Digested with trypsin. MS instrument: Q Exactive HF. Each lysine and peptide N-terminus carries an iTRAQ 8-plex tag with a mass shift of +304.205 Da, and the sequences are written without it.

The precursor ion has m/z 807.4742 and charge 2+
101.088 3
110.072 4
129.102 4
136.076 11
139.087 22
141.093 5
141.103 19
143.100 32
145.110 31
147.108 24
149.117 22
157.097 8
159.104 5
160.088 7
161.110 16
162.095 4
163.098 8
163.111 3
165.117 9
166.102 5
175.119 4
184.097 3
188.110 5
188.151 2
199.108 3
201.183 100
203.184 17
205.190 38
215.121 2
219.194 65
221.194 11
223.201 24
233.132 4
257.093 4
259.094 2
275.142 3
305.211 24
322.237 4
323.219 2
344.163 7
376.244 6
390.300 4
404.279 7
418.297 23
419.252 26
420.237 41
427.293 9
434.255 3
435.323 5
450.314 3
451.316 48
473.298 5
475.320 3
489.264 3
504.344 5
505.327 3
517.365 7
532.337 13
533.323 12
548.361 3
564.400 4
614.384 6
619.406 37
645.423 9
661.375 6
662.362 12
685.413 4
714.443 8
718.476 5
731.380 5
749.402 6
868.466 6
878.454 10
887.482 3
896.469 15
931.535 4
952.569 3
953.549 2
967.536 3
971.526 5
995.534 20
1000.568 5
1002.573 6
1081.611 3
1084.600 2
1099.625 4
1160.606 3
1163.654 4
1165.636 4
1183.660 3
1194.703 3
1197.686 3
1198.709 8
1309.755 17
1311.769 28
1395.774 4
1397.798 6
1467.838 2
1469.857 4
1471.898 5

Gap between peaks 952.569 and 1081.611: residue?
It works out to 129.042, which fits glutamate (E) (residue mass 129.043).

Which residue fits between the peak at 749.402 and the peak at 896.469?
Delta = 147.067; match: phenylalanine (F) (residue mass 147.068).

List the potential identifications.
DIESFVPAK - near certain, 99%

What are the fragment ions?
y1 451.316
b1 420.237
y3 619.406
cleaved tag 305.211
b6 995.534
b5 896.469
b2 533.323
b3 662.362
b5-H2O 878.454
a5 868.466
b4 749.402
y2-H2O 504.344
b4-H2O 731.380
y4 718.476
y8 1194.703
y7 1081.611
a2 505.327
a6 967.536
y6 952.569

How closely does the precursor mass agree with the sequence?
The computed m/z is 807.4716; the error is therefore +3.3 ppm.

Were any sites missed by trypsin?
Zero missed sites.

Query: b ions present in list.
b1, b2, b3, b4, b5 and b6.